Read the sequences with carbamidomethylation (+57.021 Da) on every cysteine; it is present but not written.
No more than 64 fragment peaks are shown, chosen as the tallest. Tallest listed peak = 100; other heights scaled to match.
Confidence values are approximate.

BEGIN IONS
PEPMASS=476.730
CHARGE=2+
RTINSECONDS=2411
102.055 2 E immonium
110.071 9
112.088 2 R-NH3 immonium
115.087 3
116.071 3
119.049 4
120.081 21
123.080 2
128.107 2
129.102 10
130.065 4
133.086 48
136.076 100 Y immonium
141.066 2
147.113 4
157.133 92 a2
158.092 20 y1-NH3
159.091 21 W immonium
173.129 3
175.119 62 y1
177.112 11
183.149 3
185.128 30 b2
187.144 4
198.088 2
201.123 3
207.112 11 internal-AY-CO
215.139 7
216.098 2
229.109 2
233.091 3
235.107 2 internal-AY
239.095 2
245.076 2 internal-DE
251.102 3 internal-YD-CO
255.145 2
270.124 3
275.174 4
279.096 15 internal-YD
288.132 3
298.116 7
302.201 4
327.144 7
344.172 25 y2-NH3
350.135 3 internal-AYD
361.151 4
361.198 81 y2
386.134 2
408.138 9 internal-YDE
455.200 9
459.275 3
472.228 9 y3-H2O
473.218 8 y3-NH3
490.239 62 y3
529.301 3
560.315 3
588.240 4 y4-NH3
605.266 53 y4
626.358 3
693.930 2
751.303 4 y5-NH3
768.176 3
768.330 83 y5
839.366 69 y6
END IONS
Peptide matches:
* LAYDEWR (firm)
Modified residues: none | Explained intensity: 78% | Observed mass: 951.445 Da | Order not fixed by the main ion series: none

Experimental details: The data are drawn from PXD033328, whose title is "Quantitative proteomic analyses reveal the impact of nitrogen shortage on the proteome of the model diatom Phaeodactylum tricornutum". Source species: Phaeodactylum tricornutum. Sample conditions: strain: Pt1 CCMP2561; material: cells; time: 7 days. Protein digestion was performed with trypsin. The fragmentation method was HCD, and the measurements were made on Q Exactive HF.